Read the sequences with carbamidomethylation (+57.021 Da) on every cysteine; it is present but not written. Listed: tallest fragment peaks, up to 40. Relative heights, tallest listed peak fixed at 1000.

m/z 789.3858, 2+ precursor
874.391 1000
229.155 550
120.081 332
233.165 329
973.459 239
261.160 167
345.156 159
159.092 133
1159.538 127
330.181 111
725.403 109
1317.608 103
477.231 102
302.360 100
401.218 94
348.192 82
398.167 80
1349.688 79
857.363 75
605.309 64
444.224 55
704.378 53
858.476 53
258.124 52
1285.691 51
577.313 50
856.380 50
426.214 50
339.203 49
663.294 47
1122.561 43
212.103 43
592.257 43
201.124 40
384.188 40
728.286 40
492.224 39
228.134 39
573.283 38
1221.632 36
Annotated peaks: 477.231 y4 | 592.257 y5 +D | 663.294 y6 +A | 874.391 y8 +PN | 973.459 y9 +V | 1159.538 y10 +W | 261.160 b2 +FL | 348.192 b3 +S | 605.309 b5 +AW | 704.378 b6 +V | 1317.608 b12 | 856.380 y8-H2O | 857.363 y8-NH3 | 330.181 b3-H2O | 401.218 b4-H2O | 233.165 a2 | 577.313 a5 | 201.124 int LS | 212.103 int PN | 258.124 int AW | 345.156 int SAW | 398.167 int PNAD | 444.224 int SAWV | 120.081 imm F | 159.092 imm W
Putative peptide: FLSAWVPNADSENK
Confidence: almost certain
Close rivals: none
Chemical formula: C71H104N18O23; Precursor mass error: +3.1 ppm; Share of listed intensity explained: 73%; Bond coverage: 9 of 13; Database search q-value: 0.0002; Source protein: Membrane protein insertase YidC (yidC, Q5ZR81); Species: Legionella pneumophila; Precursor neutral mass: 1576.757 Da; Specificity: one end was not made by the enzyme; Order taken from the database: F1-L2, P7-N8, S11-E12, N13-K14

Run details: The biological source of the sample is Legionella pneumophila. Proteolysis: trypsin. Instrument: Q Exactive (fragmentation by HCD).